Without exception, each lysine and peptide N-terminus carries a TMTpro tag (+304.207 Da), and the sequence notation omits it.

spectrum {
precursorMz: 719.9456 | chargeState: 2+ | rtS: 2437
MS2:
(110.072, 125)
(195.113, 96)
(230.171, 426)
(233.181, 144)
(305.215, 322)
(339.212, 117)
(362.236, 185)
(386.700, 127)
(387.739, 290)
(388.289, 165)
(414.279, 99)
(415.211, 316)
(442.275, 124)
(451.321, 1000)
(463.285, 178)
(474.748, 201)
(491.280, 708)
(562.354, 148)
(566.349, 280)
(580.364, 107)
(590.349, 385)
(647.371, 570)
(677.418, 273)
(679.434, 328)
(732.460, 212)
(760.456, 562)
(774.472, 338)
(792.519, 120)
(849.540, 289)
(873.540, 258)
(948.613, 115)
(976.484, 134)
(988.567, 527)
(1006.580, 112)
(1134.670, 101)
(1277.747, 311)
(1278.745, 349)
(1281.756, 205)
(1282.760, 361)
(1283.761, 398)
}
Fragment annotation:
whole tag: 305.215
b1: 362.236
y1: 451.321
a2: 463.285
b2: 491.280
a3: 562.354
y2: 566.349
b3: 590.349
b4: 647.371
y3: 679.434
a5: 732.460
b5: 760.456
y4: 792.519
y5: 849.540
b6: 873.540
y6: 948.613
b7: 988.567
Best match: GEVGLLDK, probability 99%
Chemical formula: C52[13C]14H113N11[15N]4O19
Calculated mass: 1437.8688 Da
Precursor mass error: +5.4 ppm
Intensity explained: 56%
Bonds covered: 7 of 7
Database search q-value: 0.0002
From protein: Peroxisomal sarcosine oxidase (Pipox, Q9D826)
Location: 137-144
Protein's organism: Mus musculus
Neutral mass: 1437.877 Da

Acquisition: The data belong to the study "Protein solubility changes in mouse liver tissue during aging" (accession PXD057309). The sample material stems from Mus musculus. Sample details: run type: fraction series; material: liver; fraction: 40. Cleavage enzyme: trypsin. For these measurements the instrument was Orbitrap Exploris 480 and fragmentation was done by HCD.